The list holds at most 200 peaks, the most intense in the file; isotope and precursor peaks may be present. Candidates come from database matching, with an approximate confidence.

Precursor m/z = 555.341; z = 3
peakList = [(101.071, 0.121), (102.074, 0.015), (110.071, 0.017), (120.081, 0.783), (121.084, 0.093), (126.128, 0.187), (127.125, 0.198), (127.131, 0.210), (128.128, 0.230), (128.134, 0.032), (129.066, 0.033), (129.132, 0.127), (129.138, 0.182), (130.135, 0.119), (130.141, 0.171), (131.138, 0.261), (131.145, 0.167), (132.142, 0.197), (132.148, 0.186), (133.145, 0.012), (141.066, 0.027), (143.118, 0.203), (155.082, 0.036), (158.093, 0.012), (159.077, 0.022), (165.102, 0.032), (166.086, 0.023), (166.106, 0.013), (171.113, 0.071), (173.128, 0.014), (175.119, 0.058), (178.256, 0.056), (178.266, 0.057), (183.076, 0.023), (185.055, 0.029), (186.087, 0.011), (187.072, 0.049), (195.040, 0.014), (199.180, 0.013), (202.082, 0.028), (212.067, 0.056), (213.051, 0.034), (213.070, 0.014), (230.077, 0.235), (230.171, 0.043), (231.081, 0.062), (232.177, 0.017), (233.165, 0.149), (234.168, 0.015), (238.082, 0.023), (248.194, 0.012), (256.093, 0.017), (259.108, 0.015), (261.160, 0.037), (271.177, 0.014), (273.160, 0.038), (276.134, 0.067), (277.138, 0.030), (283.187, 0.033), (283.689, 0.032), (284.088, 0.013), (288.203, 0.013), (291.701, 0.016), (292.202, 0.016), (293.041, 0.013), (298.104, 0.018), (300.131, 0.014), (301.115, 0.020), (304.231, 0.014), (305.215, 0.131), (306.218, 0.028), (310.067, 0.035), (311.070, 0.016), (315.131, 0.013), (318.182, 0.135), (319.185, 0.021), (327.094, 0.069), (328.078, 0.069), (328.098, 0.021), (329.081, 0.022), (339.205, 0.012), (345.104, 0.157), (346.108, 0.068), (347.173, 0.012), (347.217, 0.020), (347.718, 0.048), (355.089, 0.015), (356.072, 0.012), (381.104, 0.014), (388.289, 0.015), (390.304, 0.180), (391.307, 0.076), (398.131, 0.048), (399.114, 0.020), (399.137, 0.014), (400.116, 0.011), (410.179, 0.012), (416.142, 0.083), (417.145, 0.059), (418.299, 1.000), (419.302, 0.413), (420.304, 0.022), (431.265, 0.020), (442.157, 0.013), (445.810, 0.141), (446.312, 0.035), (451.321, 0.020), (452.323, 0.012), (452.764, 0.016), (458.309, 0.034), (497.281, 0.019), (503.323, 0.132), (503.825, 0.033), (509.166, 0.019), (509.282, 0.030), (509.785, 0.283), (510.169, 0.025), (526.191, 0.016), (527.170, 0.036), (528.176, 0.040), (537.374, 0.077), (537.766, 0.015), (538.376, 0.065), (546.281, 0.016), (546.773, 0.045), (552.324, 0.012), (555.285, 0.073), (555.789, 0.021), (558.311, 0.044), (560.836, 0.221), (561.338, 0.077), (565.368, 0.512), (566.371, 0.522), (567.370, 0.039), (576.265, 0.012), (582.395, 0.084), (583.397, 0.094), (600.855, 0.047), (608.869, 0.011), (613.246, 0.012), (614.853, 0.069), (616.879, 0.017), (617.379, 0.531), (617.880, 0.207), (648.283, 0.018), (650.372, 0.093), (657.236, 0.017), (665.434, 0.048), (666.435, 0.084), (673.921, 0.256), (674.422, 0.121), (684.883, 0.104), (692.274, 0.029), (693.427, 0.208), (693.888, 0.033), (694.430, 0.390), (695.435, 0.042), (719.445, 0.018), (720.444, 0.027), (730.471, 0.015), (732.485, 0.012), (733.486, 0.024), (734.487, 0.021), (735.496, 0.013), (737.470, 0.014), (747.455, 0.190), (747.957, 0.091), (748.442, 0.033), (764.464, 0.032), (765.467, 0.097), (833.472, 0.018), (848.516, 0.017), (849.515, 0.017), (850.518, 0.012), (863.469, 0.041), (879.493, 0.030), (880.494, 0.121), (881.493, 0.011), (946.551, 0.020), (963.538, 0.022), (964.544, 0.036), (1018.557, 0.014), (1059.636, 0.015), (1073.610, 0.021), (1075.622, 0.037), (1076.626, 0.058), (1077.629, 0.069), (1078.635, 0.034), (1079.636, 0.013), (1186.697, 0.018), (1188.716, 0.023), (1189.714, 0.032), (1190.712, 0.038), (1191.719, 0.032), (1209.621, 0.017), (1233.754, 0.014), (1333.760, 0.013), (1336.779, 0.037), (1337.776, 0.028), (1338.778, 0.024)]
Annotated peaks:
175.12 → y1
288.20 → y2
458.31 → y4
445.81 → y5++
503.32 → y6++
560.84 → y7++
1233.75 → y8
617.38 → y8++
673.92 → y9++
747.46 → y10++
171.11 → b2
318.18 → b3
431.27 → b4
158.09 → y1-NH3
271.18 → y2-NH3
552.32 → y7-NH3++
608.87 → y8-NH3++
143.12 → a2
120.08 → immonium F
305.22 → cleaved tag
126.13 → tag reporter
127.13 → tag reporter
127.13 → tag reporter
128.13 → tag reporter
128.13 → tag reporter
129.13 → tag reporter
129.14 → tag reporter
130.14 → tag reporter
130.14 → tag reporter
131.14 → tag reporter
131.15 → tag reporter
132.14 → tag reporter
132.15 → tag reporter
133.15 → tag reporter
121.08 → immonium F isotope
306.22 → cleaved tag isotope
319.19 → b3 isotope
446.31 → y5++ isotope
503.83 → y6++ isotope
561.34 → y7++ isotope
617.88 → y8++ isotope
674.42 → y9++ isotope
747.96 → y10++ isotope
Plausible peptides:
  GLFIIDDK(tmtpro)GILR: 99%
Elemental formula: C71[13C]7H131N17[15N]2O20; Intensity explained: 40%; Cleavages seen: 9 of 11; Protein's organism: Mus musculus

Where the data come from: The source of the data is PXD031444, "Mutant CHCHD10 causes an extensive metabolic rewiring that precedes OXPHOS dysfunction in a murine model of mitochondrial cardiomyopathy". Sample origin: Mus musculus. The sample: material: heart. Digestion protease: trypsin. Fragment spectra were generated by HCD and measured on Orbitrap Fusion Lumos.